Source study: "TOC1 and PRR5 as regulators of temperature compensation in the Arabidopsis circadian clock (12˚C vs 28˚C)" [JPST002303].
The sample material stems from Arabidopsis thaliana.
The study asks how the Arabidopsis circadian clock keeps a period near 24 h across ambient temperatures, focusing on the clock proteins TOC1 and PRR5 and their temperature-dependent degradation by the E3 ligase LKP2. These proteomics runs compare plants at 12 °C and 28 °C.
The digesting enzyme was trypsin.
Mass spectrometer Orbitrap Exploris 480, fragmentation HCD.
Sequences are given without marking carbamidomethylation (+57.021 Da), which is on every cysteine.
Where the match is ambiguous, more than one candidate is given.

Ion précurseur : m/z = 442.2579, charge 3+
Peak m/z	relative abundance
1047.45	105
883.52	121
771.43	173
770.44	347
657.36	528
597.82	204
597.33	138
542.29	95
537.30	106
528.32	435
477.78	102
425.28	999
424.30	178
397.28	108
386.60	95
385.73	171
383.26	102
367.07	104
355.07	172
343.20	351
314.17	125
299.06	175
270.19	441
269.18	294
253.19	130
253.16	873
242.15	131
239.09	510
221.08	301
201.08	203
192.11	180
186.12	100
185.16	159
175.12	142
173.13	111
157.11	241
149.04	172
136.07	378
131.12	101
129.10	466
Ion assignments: {"657.36": "y6", "528.32": "y5", "343.20": "y3", "770.44": "y7", "157.11": "y1-H2O", "597.82": "y11-NH3++", "385.73": "y7++", "175.12": "y1", "597.33": "y11-H2O++", "242.15": "b2", "314.17": "EAL internal", "883.52": "y8", "537.30": "b5-H2O", "477.78": "y9++"}
Rank 1: IQEALLEGKPAR - secure, 99%
PTMs: none | Elemental formula: C58H101N17O18 | Theoretical neutral mass: 1323.7510 Da | Intensity explained: 32% | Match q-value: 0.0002 | Observed mass: 1323.752 Da | Residues the ladder does not order: I1-Q2, G8-K9, P10-A11